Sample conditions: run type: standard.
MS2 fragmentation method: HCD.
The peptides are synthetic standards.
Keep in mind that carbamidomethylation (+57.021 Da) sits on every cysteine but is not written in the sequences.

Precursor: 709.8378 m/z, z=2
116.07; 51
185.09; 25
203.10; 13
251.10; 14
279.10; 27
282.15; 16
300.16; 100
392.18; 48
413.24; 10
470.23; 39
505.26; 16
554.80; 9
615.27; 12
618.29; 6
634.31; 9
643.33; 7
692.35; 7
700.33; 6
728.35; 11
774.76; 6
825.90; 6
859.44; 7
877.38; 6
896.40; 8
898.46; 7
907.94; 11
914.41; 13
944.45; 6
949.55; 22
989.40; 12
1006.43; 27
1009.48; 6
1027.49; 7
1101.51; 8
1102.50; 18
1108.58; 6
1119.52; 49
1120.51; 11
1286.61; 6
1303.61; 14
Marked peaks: 116.07: y1; 185.09: y2-H2O; 203.10: y2; 251.10: a2; 279.10: b2; 282.15: y3-H2O; 300.16: y3; 392.18: b3; 413.24: y4; 505.26: b4; 634.31: b5; 896.40: y8-H2O; 914.41: y8; 989.40: b8-NH3; 1006.43: b8; 1009.48: y9-H2O; 1027.49: y9; 1101.51: b9-H2O; 1102.50: b9-NH3; 1119.52: b9; 1286.61: y11-NH3; 1303.61: b11
Assignment: DYLIENEELPSP, very high
Modified residues: none | Chemical formula: C63H95N13O24 | Precursor mass error: -0.2 ppm | Bond coverage: 8 of 11 | Precursor neutral mass: 1417.661 Da | Order not fixed by the main ion series: D1-Y2, N6-E8